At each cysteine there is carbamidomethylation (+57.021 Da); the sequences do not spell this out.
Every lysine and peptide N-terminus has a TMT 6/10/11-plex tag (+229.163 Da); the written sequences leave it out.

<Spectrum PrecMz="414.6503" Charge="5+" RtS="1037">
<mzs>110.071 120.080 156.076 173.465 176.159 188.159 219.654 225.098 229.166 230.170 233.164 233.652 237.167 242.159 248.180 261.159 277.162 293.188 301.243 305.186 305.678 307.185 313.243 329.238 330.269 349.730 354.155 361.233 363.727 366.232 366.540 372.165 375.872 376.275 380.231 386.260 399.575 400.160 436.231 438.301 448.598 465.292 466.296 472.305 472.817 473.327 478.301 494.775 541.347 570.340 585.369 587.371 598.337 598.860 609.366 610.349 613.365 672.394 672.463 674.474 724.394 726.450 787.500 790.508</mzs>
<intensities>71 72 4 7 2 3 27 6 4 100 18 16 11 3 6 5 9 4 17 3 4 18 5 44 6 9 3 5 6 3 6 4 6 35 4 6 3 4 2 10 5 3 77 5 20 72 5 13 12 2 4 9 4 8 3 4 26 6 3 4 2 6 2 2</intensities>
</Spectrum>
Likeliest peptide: VHFIFN[+0.9840]HKNPK [confident, 99%]
PTMs: deamidation on N6
Calculated mass: 2068.2191 Da
Mass error: -1.9 ppm
Intensity explained: 82%
Bond coverage: 10 of 10
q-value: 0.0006
From protein: Calnexin-like protein (CTHT_0053590, G0SBH4)
Order not fixed by the main ion series: none
Peak annotations:
m/z 376.275: y1
m/z 473.327: y2
m/z 237.167: y2++
m/z 587.371: y3
m/z 472.817: y4++
m/z 541.347: y5++
m/z 361.233: y5+++
m/z 598.860: y6++
m/z 399.575: y6+++
m/z 672.394: y7++
m/z 448.598: y7+++
m/z 329.238: b1
m/z 466.296: b2
m/z 233.652: b2++
m/z 613.365: b3
m/z 307.185: b3++
m/z 726.450: b4
m/z 363.727: b4++
m/z 494.775: b6++
m/z 375.872: b7+++
m/z 570.340: y3-NH3
m/z 301.243: a1
m/z 438.301: a2
m/z 585.369: a3
m/z 233.164: int(FI-CO)
m/z 261.159: int(FI)
m/z 400.160: int(FN[+0.9840]H)
m/z 472.305: int(KN)
m/z 609.366: int(HKN)
m/z 610.349: int(N[+0.9840]HK)
m/z 724.394: int(N[+0.9840]HKN)
m/z 110.071: imm. H
m/z 120.080: imm. F
m/z 230.170: cleaved tag

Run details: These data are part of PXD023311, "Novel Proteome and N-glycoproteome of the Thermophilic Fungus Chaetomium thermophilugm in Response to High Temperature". This one is from Thermochaetoides thermophila. Recorded for this sample: strain: CGMCC 3.17990; material: mycelium; medium: CCM medium; time: 3 days growth; temperature: 30, 50 and 55 °C mixed in one TMT set; fraction: 9. Proteolytic enzyme: trypsin. The mass spectrometer used was Q Exactive Plus, with HCD as the fragmentation method.